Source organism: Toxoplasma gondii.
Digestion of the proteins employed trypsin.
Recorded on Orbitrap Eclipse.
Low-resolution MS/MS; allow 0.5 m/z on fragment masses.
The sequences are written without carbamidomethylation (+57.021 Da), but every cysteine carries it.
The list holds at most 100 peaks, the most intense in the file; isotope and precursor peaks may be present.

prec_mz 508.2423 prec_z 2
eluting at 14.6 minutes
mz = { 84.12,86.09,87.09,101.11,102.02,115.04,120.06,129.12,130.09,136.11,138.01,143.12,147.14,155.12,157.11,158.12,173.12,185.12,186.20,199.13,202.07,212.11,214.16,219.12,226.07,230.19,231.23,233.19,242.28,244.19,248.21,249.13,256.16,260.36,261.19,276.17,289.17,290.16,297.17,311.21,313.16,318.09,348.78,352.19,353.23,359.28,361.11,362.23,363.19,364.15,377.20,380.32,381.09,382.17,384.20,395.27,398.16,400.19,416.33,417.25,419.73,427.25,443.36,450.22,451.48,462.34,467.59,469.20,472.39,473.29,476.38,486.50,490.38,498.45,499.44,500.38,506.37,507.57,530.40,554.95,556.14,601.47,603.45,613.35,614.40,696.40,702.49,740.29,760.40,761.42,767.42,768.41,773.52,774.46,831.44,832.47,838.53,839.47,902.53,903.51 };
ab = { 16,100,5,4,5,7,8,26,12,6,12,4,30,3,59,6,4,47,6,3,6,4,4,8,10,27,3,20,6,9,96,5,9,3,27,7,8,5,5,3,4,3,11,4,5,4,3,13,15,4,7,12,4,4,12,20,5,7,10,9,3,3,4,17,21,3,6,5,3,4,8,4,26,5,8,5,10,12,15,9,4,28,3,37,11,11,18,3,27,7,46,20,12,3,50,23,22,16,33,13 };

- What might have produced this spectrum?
  1. LAAM[Oxidation]YSSEK (99%)

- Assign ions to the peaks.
  - a2, 157.11
- y7, 831.44
- b2, 185.12
- y5, 613.35
- y8, 902.53
- y1, 147.14
- y6, 760.40
- y1-18, 129.12
- y7 isotope, 832.47
- y4, 450.22
- y3, 363.19
- y8 isotope, 903.51
- y5 isotope, 614.40
- y7^2+, 416.33
- b3, 256.16
- parent-18^2+, 499.44
- y6 isotope, 761.42
- y2, 276.17
- immonium Y, 136.11
- y3 isotope, 364.15
- b7, 740.29

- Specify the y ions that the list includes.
  y1, y2, y3, y4, y5, y6, y7 and y8.

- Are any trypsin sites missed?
  None were missed.

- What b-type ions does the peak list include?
  b2, b3 and b7.